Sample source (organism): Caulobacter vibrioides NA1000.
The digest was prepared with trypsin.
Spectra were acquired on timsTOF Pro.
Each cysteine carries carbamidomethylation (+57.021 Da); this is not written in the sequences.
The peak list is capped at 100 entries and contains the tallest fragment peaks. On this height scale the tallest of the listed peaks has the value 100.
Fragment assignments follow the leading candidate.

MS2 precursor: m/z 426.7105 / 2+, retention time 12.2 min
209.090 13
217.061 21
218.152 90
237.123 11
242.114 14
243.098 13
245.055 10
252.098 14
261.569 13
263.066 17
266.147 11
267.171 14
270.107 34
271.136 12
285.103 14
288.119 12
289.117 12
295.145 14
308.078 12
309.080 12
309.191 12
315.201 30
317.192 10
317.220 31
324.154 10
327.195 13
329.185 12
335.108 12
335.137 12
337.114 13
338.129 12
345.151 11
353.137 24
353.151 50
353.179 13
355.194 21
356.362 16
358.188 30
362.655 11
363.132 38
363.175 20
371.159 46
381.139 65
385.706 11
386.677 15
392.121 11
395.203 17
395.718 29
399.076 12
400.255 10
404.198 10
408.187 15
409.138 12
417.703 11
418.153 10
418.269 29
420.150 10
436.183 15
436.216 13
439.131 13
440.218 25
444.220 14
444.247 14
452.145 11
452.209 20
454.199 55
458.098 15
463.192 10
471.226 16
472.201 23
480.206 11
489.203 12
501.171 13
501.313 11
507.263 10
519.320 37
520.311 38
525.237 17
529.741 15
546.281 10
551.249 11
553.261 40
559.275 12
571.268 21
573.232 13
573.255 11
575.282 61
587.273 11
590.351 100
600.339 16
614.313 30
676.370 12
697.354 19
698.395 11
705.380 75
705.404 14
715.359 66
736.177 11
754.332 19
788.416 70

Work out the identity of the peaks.
218.152 (y2) | 317.220 (y3) | 418.269 (y4) | 519.320 (y5) | 590.351 (y6) | 705.380 (y7) | 263.066 (b2) | 400.255 (y4-H2O) | 501.313 (y5-H2O) | 270.107 (b3-CH4SO) | 371.159 (b4-CH4SO) | 417.703 (precursor-H2O^2)

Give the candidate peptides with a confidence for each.
M[Oxidation]DATTVAK
ID confidence: 0.99

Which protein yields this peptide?
DUF3126 domain-containing protein (CCNA_02732, A0A0H3C9V5), residues 1 to 8.

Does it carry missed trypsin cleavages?
It has none.